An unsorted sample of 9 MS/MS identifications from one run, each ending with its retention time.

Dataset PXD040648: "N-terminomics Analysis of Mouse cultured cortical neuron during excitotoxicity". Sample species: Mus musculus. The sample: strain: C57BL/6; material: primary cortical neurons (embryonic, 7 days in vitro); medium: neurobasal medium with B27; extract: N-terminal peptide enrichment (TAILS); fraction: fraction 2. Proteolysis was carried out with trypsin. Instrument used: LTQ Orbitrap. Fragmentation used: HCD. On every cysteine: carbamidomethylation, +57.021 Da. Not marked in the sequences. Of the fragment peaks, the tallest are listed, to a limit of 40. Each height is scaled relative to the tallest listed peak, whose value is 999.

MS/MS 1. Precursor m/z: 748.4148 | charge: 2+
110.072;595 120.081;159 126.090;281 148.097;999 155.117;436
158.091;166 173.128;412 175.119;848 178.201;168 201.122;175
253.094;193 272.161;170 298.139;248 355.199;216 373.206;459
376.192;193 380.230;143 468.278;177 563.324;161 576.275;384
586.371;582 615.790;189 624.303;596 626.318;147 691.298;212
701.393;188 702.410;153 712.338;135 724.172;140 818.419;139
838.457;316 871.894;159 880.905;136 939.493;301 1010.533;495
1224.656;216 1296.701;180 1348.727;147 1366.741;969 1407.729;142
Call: [Dimethyl]-TAATIATHDLQAVR (90%)
Explained peaks:
110.072;595 [imm(H)] 120.081;159 [?] 126.090;281 [?] 148.097;999 [?] 155.117;436 [?]
158.091;166 [y1-NH3] 173.128;412 [a2] 175.119;848 [y1] 178.201;168 [?] 201.122;175 [b2]
253.094;193 [internal-HD] 272.161;170 [b3] 298.139;248 [?] 355.199;216 [b4-H2O] 373.206;459 [b4]
376.192;193 [?] 380.230;143 [?] 468.278;177 [b5-H2O] 563.324;161 [?] 576.275;384 [?]
586.371;582 [y5] 615.790;189 [?] 624.303;596 [?] 626.318;147 [?] 691.298;212 [?]
701.393;188 [y6] 702.410;153 [?] 712.338;135 [?] 724.172;140 [?] 818.419;139 [?]
838.457;316 [y7] 871.894;159 [?] 880.905;136 [?] 939.493;301 [y8] 1010.533;495 [y9]
1224.656;216 [y11] 1296.701;180 [?] 1348.727;147 [y13-H2O] 1366.741;969 [y13] 1407.729;142 [?]
Eluted at 49.2 min

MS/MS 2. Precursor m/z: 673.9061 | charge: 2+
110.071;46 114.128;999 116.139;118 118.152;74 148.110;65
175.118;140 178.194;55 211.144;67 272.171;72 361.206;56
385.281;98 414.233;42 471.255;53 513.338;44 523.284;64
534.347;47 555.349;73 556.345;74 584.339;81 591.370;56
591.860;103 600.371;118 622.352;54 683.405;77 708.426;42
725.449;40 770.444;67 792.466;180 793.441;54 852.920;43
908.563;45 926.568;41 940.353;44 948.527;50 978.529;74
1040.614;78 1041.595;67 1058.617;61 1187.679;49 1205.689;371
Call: [Dimethyl]-LAK[Dimethyl]ADGIVSK[Dimethyl]NF (90%)
Explained peaks:
110.071;46 [?] 114.128;999 [a1] 116.139;118 [?] 118.152;74 [?] 148.110;65 [?]
175.118;140 [?] 178.194;55 [?] 211.144;67 [?] 272.171;72 [?] 361.206;56 [?]
385.281;98 [?] 414.233;42 [internal-AK[Dimethyl]AD] 471.255;53 [?] 513.338;44 [?] 523.284;64 [y4]
534.347;47 [b10^2] 555.349;73 [b5] 556.345;74 [?] 584.339;81 [?] 591.370;56 [b11^2]
591.860;103 [?] 600.371;118 [?] 622.352;54 [y5] 683.405;77 [?] 708.426;42 [b7-NH3]
725.449;40 [b7] 770.444;67 [?] 792.466;180 [y7] 793.441;54 [?] 852.920;43 [?]
908.563;45 [?] 926.568;41 [?] 940.353;44 [?] 948.527;50 [?] 978.529;74 [y9]
1040.614;78 [?] 1041.595;67 [?] 1058.617;61 [?] 1187.679;49 [y11-H2O] 1205.689;371 [y11]
Eluted at 52.0 min

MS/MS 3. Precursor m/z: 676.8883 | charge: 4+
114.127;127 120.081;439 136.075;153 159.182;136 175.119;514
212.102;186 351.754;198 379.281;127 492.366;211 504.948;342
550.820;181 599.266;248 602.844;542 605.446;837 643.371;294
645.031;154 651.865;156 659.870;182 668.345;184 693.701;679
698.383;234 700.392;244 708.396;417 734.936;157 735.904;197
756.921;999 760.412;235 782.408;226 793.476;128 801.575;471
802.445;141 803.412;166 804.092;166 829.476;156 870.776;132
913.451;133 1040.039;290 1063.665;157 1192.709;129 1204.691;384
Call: [Dimethyl:2H(4)]-GEK[Dimethyl:2H(4)]ILPVFDEPPNPTNVEESLK[Dimethyl:2H(4)]R (90%)
Explained peaks:
114.127;127 [?] 120.081;439 [imm(F)] 136.075;153 [?] 159.182;136 [?] 175.119;514 [y1]
212.102;186 [internal-PN] 351.754;198 [b6^2] 379.281;127 [b3] 492.366;211 [b4] 504.948;342 [y13^3]
550.820;181 [?] 599.266;248 [?] 602.844;542 [y10^2] 605.446;837 [b5] 643.371;294 [?]
645.031;154 [?] 651.865;156 [?] 659.870;182 [y11^2] 668.345;184 [y17^3] 693.701;679 [?]
698.383;234 [?] 700.392;244 [?] 708.396;417 [y12^2] 734.936;157 [?] 735.904;197 [?]
756.921;999 [y13^2] 760.412;235 [?] 782.408;226 [?] 793.476;128 [y6] 801.575;471 [b7]
802.445;141 [?] 803.412;166 [?] 804.092;166 [?] 829.476;156 [y21^3] 870.776;132 [?]
913.451;133 [?] 1040.039;290 [?] 1063.665;157 [b9] 1192.709;129 [b10] 1204.691;384 [y10]
Eluted at 89.8 min

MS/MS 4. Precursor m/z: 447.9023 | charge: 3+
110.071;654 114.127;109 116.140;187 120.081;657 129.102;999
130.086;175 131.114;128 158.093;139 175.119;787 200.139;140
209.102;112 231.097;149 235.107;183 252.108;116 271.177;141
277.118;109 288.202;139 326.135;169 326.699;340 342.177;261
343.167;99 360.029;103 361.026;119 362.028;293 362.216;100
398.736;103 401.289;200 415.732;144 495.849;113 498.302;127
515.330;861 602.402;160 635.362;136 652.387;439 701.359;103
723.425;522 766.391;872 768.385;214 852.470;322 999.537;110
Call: [Dimethyl]-QADFEAHNILR (90%)
Explained peaks:
110.071;654 [imm(H)] 114.127;109 [?] 116.140;187 [?] 120.081;657 [imm(F)] 129.102;999 [a1]
130.086;175 [?] 131.114;128 [?] 158.093;139 [y1-NH3] 175.119;787 [y1] 200.139;140 [a2]
209.102;112 [internal-AH] 231.097;149 [?] 235.107;183 [?] 252.108;116 [internal-HN] 271.177;141 [y2-NH3]
277.118;109 [internal-FE] 288.202;139 [y2] 326.135;169 [b3-NH3] 326.699;340 [y5^2] 342.177;261 [?]
343.167;99 [?] 360.029;103 [?] 361.026;119 [?] 362.028;293 [?] 362.216;100 [y6^2]
398.736;103 [?] 401.289;200 [y3] 415.732;144 [?] 495.849;113 [?] 498.302;127 [y4-NH3]
515.330;861 [y4] 602.402;160 [?] 635.362;136 [y5-NH3] 652.387;439 [y5] 701.359;103 [?]
723.425;522 [y6] 766.391;872 [?] 768.385;214 [?] 852.470;322 [y7] 999.537;110 [y8]
Eluted at 53.0 min

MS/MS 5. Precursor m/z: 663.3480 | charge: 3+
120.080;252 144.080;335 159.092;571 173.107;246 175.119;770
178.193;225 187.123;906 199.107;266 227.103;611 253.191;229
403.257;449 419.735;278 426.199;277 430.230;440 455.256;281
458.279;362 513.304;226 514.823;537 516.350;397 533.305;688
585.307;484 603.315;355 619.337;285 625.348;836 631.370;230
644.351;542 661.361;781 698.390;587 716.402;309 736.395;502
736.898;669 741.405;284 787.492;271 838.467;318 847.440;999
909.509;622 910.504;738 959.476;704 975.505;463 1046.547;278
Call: [Dimethyl]-WLSTSIPEAQWQSSLAR (90%)
Explained peaks:
120.080;252 [?] 144.080;335 [?] 159.092;571 [imm(W)] 173.107;246 [?] 175.119;770 [y1]
178.193;225 [?] 187.123;906 [a1] 199.107;266 [?] 227.103;611 [?] 253.191;229 [?]
403.257;449 [?] 419.735;278 [?] 426.199;277 [internal-PEAQ] 430.230;440 [?] 455.256;281 [?]
458.279;362 [?] 513.304;226 [?] 514.823;537 [?] 516.350;397 [?] 533.305;688 [y5]
585.307;484 [b5-H2O] 603.315;355 [b5] 619.337;285 [?] 625.348;836 [?] 631.370;230 [?]
644.351;542 [?] 661.361;781 [y6] 698.390;587 [b6-H2O] 716.402;309 [b6] 736.395;502 [?]
736.898;669 [?] 741.405;284 [?] 787.492;271 [?] 838.467;318 [?] 847.440;999 [y7]
909.509;622 [?] 910.504;738 [?] 959.476;704 [?] 975.505;463 [y8] 1046.547;278 [y9]
Eluted at 101.8 min

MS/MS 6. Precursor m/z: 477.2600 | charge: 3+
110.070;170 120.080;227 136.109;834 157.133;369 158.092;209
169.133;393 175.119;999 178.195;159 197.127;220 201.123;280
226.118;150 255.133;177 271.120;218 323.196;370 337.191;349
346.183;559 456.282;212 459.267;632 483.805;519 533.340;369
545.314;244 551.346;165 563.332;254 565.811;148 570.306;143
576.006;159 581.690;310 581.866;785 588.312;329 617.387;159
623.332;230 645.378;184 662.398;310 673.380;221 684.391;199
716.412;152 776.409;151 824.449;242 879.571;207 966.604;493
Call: ALDK[Dimethyl]LDGTEINGR (90%)
Explained peaks:
110.070;170 [?] 120.080;227 [?] 136.109;834 [?] 157.133;369 [a2] 158.092;209 [y1-NH3]
169.133;393 [?] 175.119;999 [y1] 178.195;159 [?] 197.127;220 [?] 201.123;280 [?]
226.118;150 [?] 255.133;177 [?] 271.120;218 [?] 323.196;370 [?] 337.191;349 [?]
346.183;559 [y3] 456.282;212 [b4] 459.267;632 [y4] 483.805;519 [?] 533.340;369 [?]
545.314;244 [?] 551.346;165 [?] 563.332;254 [?] 565.811;148 [y10^2] 570.306;143 [?]
576.006;159 [?] 581.690;310 [?] 581.866;785 [?] 588.312;329 [y5] 617.387;159 [?]
623.332;230 [y11^2] 645.378;184 [?] 662.398;310 [?] 673.380;221 [?] 684.391;199 [b6]
716.412;152 [?] 776.409;151 [?] 824.449;242 [b8-H2O] 879.571;207 [?] 966.604;493 [?]
Eluted at 46.5 min

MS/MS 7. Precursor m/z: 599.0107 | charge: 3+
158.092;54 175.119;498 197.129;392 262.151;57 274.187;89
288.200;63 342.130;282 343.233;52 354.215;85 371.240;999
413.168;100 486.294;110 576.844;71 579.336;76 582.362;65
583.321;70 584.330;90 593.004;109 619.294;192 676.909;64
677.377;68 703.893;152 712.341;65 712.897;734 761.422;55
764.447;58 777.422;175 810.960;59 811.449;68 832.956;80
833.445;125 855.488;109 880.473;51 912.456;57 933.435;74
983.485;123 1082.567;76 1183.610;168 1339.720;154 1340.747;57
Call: [Dimethyl]-GK[Dimethyl]TVASLGQGTRPDPVR (90%)
Explained peaks:
158.092;54 [y1-NH3] 175.119;498 [y1] 197.129;392 [internal-PV] 262.151;57 [?] 274.187;89 [y2]
288.200;63 [?] 342.130;282 [?] 343.233;52 [b3] 354.215;85 [y3-NH3] 371.240;999 [y3]
413.168;100 [?] 486.294;110 [?] 576.844;71 [?] 579.336;76 [?] 582.362;65 [b6-H2O]
583.321;70 [y5] 584.330;90 [?] 593.004;109 [precursor-H2O^3] 619.294;192 [?] 676.909;64 [?]
677.377;68 [?] 703.893;152 [b14-H2O^2] 712.341;65 [?] 712.897;734 [b14^2] 761.422;55 [b15^2]
764.447;58 [?] 777.422;175 [y15^2] 810.960;59 [b16^2] 811.449;68 [?] 832.956;80 [?]
833.445;125 [?] 855.488;109 [y16^2] 880.473;51 [y8-NH3] 912.456;57 [?] 933.435;74 [?]
983.485;123 [?] 1082.567;76 [y10] 1183.610;168 [?] 1339.720;154 [?] 1340.747;57 [?]
Eluted at 35.4 min

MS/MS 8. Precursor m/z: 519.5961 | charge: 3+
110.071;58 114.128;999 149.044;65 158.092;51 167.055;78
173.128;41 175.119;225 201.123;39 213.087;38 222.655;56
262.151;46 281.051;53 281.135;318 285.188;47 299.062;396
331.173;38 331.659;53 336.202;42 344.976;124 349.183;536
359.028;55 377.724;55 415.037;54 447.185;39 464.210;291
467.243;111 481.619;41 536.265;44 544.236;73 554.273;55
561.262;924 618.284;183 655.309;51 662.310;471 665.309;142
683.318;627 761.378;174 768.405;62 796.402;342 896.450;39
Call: [Dimethyl]-IHGMSELVTPDSSR (90%)
Explained peaks:
110.071;58 [imm(H)] 114.128;999 [a1] 149.044;65 [?] 158.092;51 [y1-NH3] 167.055;78 [?]
173.128;41 [internal-VT-CO] 175.119;225 [y1] 201.123;39 [internal-VT] 213.087;38 [internal-PD] 222.655;56 [?]
262.151;46 [y2] 281.051;53 [?] 281.135;318 [y5^2] 285.188;47 [?] 299.062;396 [?]
331.173;38 [y3-H2O] 331.659;53 [y6^2] 336.202;42 [b3] 344.976;124 [?] 349.183;536 [y3]
359.028;55 [?] 377.724;55 [?] 415.037;54 [?] 447.185;39 [y4-NH3] 464.210;291 [y4]
467.243;111 [b4] 481.619;41 [?] 536.265;44 [b5-H2O] 544.236;73 [y5-NH3] 554.273;55 [b5]
561.262;924 [y5] 618.284;183 [?] 655.309;51 [?] 662.310;471 [y6] 665.309;142 [b6-H2O]
683.318;627 [b6] 761.378;174 [y7] 768.405;62 [a7] 796.402;342 [b7] 896.450;39 [?]
Eluted at 54.0 min

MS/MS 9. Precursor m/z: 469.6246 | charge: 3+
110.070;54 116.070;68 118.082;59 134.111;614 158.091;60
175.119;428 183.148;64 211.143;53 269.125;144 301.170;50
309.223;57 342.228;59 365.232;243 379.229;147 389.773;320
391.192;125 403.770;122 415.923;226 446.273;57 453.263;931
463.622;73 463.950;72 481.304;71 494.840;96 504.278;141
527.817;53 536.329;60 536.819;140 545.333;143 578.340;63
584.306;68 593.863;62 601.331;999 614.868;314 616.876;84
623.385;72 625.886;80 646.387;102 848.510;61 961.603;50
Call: [Dimethyl:2H(4)]-ERQLSK[Dimethyl:2H(4)]PLSER (90%)
Explained peaks:
110.070;54 [?] 116.070;68 [?] 118.082;59 [?] 134.111;614 [a1] 158.091;60 [y1-NH3]
175.119;428 [y1] 183.148;64 [internal-PL-CO] 211.143;53 [internal-PL] 269.125;144 [?] 301.170;50 [y5^2]
309.223;57 [?] 342.228;59 [?] 365.232;243 [?] 379.229;147 [?] 389.773;320 [?]
391.192;125 [y3] 403.770;122 [b6^2] 415.923;226 [y10^3] 446.273;57 [b3] 453.263;931 [?]
463.622;73 [precursor-H2O^3] 463.950;72 [precursor-NH3^3] 481.304;71 [y8^2] 494.840;96 [?] 504.278;141 [y4]
527.817;53 [?] 536.329;60 [y9-H2O^2] 536.819;140 [y9-NH3^2] 545.333;143 [y9^2] 578.340;63 [?]
584.306;68 [y5-NH3] 593.863;62 [?] 601.331;999 [y5] 614.868;314 [y10-NH3^2] 616.876;84 [b10^2]
623.385;72 [y10^2] 625.886;80 [?] 646.387;102 [b5] 848.510;61 [y7] 961.603;50 [y8]
Eluted at 27.3 min